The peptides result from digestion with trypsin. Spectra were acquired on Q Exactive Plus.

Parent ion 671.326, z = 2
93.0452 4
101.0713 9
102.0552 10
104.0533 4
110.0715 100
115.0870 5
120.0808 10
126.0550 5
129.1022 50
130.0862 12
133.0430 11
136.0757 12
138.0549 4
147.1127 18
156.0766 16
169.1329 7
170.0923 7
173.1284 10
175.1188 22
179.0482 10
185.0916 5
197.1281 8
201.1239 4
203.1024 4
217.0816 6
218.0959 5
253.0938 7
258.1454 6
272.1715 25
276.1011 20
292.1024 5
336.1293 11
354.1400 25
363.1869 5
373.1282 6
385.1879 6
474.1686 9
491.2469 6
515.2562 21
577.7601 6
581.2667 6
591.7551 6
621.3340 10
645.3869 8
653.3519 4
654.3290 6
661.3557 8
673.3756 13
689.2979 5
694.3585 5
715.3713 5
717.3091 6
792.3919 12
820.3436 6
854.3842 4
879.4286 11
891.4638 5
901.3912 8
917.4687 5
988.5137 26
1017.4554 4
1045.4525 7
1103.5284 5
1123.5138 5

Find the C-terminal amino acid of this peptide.
K = lysine.

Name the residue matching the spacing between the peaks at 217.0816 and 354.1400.
Taking the difference yields 137.0584, in agreement with histidine (H), residue mass 137.0589.

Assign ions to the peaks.
y1 +K	147.1127
y3 +SE	363.1869
y4 +Q	491.2469
y6 +GI	661.3557
y7 +M	792.3919
y8 +V	891.4638
y9 +P	988.5137
b2 +TD	217.0816
b3 +H	354.1400
y1-H2O	129.1022
y1-NH3	130.0862
y2-H2O	258.1454
b3-H2O	336.1293
int. PVMG	385.1879
immonium Q	101.0713
immonium E	102.0552
immonium M	104.0533
immonium H	110.0715

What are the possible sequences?
TDHPVMGIQSEK (secure, 99%)

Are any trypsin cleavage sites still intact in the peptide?
The peptide contains none.

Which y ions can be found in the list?
y1, y3, y4, y6, y7, y8 and y9.

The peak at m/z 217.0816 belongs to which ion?
It is b2 at m/z 217.0816: the first 2 residues (TD), charge 1+.

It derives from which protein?
Enkurin, TRPC channel interacting protein (ENKUR, A0AC11CMS7), residues 95 to 106; the same sequence is also encoded elsewhere (other genes: 1).